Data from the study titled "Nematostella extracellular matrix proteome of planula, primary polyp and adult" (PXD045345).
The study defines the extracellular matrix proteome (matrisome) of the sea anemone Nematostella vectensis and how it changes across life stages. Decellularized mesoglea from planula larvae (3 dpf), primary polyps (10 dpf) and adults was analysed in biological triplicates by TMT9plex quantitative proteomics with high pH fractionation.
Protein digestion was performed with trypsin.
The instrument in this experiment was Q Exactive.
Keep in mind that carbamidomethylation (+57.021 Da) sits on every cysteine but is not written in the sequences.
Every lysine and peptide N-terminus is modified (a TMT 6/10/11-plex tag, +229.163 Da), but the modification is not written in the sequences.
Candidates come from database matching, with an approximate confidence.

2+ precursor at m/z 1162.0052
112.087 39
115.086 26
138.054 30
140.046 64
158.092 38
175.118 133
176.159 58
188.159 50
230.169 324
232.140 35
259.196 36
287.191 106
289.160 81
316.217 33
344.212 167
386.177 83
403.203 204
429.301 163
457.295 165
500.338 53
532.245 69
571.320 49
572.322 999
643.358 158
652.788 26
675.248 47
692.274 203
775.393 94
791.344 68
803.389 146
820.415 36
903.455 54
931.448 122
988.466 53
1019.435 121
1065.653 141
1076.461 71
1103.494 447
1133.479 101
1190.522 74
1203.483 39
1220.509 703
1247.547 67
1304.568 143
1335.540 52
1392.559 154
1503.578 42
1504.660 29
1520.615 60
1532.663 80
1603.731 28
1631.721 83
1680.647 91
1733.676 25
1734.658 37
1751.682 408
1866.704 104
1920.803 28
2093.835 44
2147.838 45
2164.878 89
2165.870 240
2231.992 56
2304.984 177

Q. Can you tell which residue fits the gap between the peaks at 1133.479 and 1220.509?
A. The residue mass of serine (S) is 87.032, which matches the gap of 87.030.

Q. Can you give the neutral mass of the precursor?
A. Computed: 2321.996 Da. Method: (m/z − 1.00728) × 2.

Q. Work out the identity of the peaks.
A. y1 +R 175.118; y2 +G 232.140; y3 +G 289.160; y4 +N 403.203; y5 +E 532.245; y6 +C 692.274; y7 +V 791.344; y9 +PM 1019.435; y10 +G 1076.461; y11 +G 1133.479; y12 +S 1220.509; y13 +D 1335.540; y14 +G 1392.559; y15 +Q 1520.615; y16 +C 1680.647; y17 +A 1751.682; y18 +D 1866.704; b1 +G 287.191; b2 +G 344.212; b3 +I 457.295; b4 +D 572.322; b5 +A 643.358; b6 +C 803.389; b7 +Q 931.448; b8 +G 988.466; b9 +D 1103.494; b10 +S 1190.522; b11 +G 1247.547; b12 +G 1304.568; b14 +PM 1532.663; b15 +V 1631.721; b17 +CE 1920.803; y1-NH3 158.092; y4-NH3 386.177; y6-NH3 675.248; y12-NH3 1203.483; y15-NH3 1503.578; y17-H2O 1733.676; y17-NH3 1734.658; a1 259.196; a2 316.217; a3 429.301; a6 775.393; a7 903.455; a14 1504.660; a15 1603.731; immonium R-NH3 112.087; cleaved tag 230.169

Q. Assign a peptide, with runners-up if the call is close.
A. GGIDACQGDSGGPMVCENGGR
Est. probability: 99%
Not ruled out: nothing close

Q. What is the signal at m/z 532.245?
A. m/z 532.245 is labelled y5, which refers to the last 5 residues (ENGGR), charge 1+.